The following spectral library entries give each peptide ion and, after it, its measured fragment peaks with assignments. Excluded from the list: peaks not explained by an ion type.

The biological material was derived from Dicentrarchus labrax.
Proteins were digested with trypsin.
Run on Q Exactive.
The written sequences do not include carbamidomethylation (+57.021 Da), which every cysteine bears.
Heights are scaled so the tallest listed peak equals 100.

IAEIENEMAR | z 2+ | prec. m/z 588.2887
(84.045; 5) imm E-H2O
(86.097; 100) imm L/I
(102.055; 9) imm E
(112.087; 3) imm R-NH3
(157.133; 43) a2
(158.092; 3) y1-NH3
(173.092; 8) internal AE-CO
(175.119; 15) y1
(185.128; 37) b2
(201.087; 11) internal AE
(215.139; 14) internal EI-CO
(225.123; 4) internal EI-H2O
(243.134; 7) internal EI
(244.092; 2) internal EN
(286.176; 4) a3
(314.171; 14) b3
(377.195; 4) y3
(506.239; 6) y4
(579.279; 8) precursor-H2O++
(620.281; 14) y5
(731.312; 5) y6-H2O
(749.324; 19) y6
(862.405; 15) y7
(973.433; 3) y8-H2O
(991.450; 14) y8
(1062.487; 8) y9
Est. probability: 99%

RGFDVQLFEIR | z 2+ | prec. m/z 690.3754
(101.071; 7) imm Q
(102.055; 8) imm E
(112.087; 8) imm R-NH3
(120.081; 48) imm F
(157.109; 11) y1-H2O
(158.092; 12) y1-NH3
(175.119; 50) y1
(197.103; 6) b2-NH3
(242.151; 7) internal QL
(249.124; 6) internal FE-CO
(271.176; 12) y2-NH3
(277.118; 5) internal FE
(288.203; 100) y2
(459.199; 13) b4-NH3
(476.225; 56) b4
(564.313; 4) y4
(575.294; 4) b5
(681.862; 41) precursor-NH3++
(686.329; 4) b6-NH3
(703.349; 14) b6
(788.441; 5) a7
(816.436; 19) b7
(904.526; 51) y7
(963.507; 9) b8
(1064.555; 20) a9
(1075.516; 10) b9-NH3
(1092.547; 46) b9
(1223.638; 12) y10
Est. probability: 99%